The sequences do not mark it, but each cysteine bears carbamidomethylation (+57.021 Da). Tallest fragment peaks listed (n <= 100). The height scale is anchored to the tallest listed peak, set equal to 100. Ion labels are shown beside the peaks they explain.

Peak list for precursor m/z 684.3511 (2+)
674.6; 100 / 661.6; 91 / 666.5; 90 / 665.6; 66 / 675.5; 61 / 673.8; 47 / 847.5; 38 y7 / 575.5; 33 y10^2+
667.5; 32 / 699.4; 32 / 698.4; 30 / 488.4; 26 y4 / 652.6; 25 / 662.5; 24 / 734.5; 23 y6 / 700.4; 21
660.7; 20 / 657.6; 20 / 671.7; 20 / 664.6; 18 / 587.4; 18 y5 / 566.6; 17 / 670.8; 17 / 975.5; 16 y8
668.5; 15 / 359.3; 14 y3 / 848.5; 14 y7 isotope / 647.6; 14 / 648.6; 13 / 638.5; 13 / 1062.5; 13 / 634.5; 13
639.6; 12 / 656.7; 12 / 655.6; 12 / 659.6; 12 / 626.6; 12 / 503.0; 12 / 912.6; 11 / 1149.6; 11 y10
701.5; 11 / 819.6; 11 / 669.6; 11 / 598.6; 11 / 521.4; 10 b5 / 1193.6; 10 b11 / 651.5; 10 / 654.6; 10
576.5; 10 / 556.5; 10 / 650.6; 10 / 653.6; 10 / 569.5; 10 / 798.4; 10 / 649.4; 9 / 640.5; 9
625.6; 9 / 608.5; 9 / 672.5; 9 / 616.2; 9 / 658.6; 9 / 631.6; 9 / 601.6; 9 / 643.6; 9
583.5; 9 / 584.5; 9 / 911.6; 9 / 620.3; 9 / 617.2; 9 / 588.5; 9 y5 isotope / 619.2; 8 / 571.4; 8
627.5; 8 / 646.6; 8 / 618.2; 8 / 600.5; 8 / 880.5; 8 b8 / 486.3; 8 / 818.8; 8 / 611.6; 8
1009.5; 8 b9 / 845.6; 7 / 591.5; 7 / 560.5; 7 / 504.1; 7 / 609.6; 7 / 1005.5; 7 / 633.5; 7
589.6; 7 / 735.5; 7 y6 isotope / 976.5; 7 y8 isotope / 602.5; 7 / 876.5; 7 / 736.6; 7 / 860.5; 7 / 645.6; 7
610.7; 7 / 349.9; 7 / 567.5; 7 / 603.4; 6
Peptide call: FASSQLM(+15.99)VEAIR
Match confidence: 99%
PTMs: oxidation on M7
Formula: C59H98N16O19S
Monoisotopic mass: 1366.6915 Da
Precursor mass error: -2.8 ppm
Intensity explained: 16%

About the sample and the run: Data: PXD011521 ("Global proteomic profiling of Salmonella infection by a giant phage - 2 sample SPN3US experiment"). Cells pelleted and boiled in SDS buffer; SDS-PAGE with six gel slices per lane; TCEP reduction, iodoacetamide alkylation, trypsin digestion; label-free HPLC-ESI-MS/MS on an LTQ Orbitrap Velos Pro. Proteolysis: trypsin. The experiment used LTQ Orbitrap Velos as its mass spectrometer. The fragment scans are low resolution (about ±0.5 m/z).